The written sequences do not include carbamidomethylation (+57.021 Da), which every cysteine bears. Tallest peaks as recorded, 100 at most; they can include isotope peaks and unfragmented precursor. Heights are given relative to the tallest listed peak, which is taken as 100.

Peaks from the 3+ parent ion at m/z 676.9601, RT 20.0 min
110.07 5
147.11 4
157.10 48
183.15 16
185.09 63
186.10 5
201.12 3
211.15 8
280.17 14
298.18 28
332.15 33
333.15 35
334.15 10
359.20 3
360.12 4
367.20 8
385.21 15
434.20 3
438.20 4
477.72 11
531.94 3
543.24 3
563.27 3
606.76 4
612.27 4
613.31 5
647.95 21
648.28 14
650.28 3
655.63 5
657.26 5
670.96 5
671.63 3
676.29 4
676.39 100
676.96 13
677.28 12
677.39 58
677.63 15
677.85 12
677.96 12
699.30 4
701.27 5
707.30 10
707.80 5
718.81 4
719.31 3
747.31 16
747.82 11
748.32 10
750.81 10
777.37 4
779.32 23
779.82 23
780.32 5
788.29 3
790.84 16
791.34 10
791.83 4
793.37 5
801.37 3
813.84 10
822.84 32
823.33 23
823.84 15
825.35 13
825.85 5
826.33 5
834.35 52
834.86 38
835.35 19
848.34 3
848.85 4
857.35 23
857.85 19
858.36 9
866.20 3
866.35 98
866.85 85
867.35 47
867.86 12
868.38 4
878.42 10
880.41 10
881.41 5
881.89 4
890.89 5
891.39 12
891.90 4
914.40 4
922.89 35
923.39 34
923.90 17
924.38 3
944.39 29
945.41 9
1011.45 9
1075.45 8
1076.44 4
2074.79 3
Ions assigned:
- 110.07: imm H
- 147.11: y1
- 157.10: a2
- 183.15: int. PI-CO
- 185.09: b2
- 186.10: b2 13C
- 201.12: int. IS
- 211.15: int. PI
- 280.17: b3-H2O
- 298.18: b3
- 367.20: b4-H2O
- 385.21: b4
- 438.20: y4
- 477.72: b11(2+)
- 543.24: b12(2+)
- 606.76: y12(2+)
- 612.27: y6
- 647.95: y21(3+)
- 648.28: y21(3+) 13C
- 650.28: y13(2+)
- 655.63: prec-CH4SO(3+)
- 670.96: prec-H2O(3+)
- 676.96: prec(3+)
- 699.30: y7
- 707.30: y15(2+)
- 707.80: y15(2+) 13C
- 718.81: y16-CH4SO(2+)
- 719.31: y16-CH4SO(2+) 13C
- 750.81: y16(2+)
- 779.32: y17(2+)
- 779.82: y17(2+) 13C
- 780.32: y17(2+) 13C2
- 790.84: y18-CH4SO(2+)
- 791.34: y18-CH4SO(2+) 13C
- 793.37: y9-CH4SO
- 813.84: y18-H2O(2+)
- 822.84: y18(2+)
- 823.33: y18(2+) 13C
- 834.35: y19-CH4SO(2+)
- 834.86: y19-CH4SO(2+) 13C
- 866.35: y19(2+)
- 866.85: y19(2+) 13C
- 867.35: y19(2+) 13C2
- 867.86: y19(2+) 13C3
- 868.38: b20(2+)
- 880.41: y10-CH4SO
- 881.41: y10-CH4SO 13C
- 914.40: y20-NH3(2+)
- 922.89: y20(2+)
- 923.39: y20(2+) 13C
- 923.90: y20(2+) 13C2
- 944.39: y10
- 1011.45: y11-CH4SO
- 1075.45: y11
Best hit: SPISSGSGGSHMSGTSSSSGM[Oxidation]K, probability 0.99
Mods: oxidation on M21 | Formula: C77H129N25O35S2 | Precursor mass error: +3.0 ppm | Bonds covered: 16 of 21 | Protein: Mediator of RNA polymerase II transcription subunit 1 (MED1, Q15648) | Protein positions: 1223-1244 | Measured neutral mass: 2027.858 Da

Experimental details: Source species: Homo sapiens. The protease here was trypsin. Fragmentation mode: HCD.